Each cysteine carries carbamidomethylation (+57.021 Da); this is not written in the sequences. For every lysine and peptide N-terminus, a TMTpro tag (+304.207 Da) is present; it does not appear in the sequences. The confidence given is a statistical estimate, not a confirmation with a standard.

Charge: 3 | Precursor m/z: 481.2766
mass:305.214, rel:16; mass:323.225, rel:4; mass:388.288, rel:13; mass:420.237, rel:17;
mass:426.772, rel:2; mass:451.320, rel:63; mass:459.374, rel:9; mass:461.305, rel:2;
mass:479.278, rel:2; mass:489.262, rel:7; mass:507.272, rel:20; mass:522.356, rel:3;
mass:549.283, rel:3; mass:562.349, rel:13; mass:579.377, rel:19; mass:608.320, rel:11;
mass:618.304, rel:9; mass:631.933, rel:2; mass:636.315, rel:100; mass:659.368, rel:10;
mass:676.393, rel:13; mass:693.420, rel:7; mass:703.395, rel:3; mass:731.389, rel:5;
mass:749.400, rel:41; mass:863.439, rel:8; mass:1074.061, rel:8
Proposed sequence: DSELNQK (99%)
Share of listed intensity explained: 85%
Cleavages seen: 6 of 6
From protein: Structural maintenance of chromosomes protein 1A (SMC1A, Q14683)
Protein's organism: Homo sapiens
Order not fixed by the main ion series: none
Peak assignments:
636.315 b3
451.320 y1
749.400 b4
507.272 b2
579.377 y2
420.237 b1
305.214 tag ion
562.349 y2-NH3
676.393 y3-NH3
608.320 a3
618.304 b3-H2O
863.439 b5
489.262 b2-H2O
693.420 y3
731.389 b4-H2O
479.278 a2

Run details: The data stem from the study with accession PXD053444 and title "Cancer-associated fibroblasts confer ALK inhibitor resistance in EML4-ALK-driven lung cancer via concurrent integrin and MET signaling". The origin of the sample is Homo sapiens. Conditions of this sample: run type: fraction series; extract: whole proteome (no phospho-enrichment); tmt channels: vehicle (DMSO) or ALK inhibitor (AL1), monoculture or coculture with fibroblasts, 4 replicates each; fraction: 09. Peptides were produced with trypsin as the protease. Tandem mass spectra were obtained on Q Exactive.